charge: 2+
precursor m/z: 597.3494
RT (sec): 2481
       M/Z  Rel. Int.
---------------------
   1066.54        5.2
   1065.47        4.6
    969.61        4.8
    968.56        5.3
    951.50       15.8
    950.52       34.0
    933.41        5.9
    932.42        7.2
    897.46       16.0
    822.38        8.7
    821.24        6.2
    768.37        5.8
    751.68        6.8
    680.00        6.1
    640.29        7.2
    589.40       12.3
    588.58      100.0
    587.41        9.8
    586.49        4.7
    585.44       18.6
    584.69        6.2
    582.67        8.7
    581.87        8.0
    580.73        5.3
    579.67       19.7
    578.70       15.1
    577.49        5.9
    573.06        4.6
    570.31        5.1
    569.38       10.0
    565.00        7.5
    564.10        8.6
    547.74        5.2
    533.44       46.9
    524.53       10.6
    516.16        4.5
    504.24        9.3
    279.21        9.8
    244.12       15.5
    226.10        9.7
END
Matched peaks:
y(2)	244.12
y(5)	569.38
y(6)	640.29
y(7)	768.37
y(8)	897.46
y(9)	968.56
y(10)	1065.47
y(10)++	533.44
b(2)	226.10
b(9)	950.52
b(3)-H2O	279.21
b(9)-H2O	932.42
b(10)++ or y(10)-H2O++	524.53
precursor-H2O++	588.58
Candidates:
#1 KPAEKAPVEPK (confidence 0.99)
PTMs: none
Formula: C54H92N14O16
Precursor mass error: +2.2 ppm
Backbone bonds with an ion: 7 of 10
Precursor neutral mass: 1192.684 Da

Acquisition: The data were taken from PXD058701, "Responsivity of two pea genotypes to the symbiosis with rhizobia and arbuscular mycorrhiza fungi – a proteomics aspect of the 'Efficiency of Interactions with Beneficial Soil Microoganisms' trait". The sample was taken from Lathyrus oleraceus. Experimental condition: strain: k-3358 (low responsive); material: root; treatment: Rhizobium leguminosarum bv. viciae RCAM 1026 + arbuscular mycorrhizal fungi; time: 4 weeks growth; medium: non-sterile soil. The peptides result from digestion with trypsin. How were the spectra acquired? On LTQ Orbitrap, using CID. MS2 resolution: low (0.5 m/z tolerance).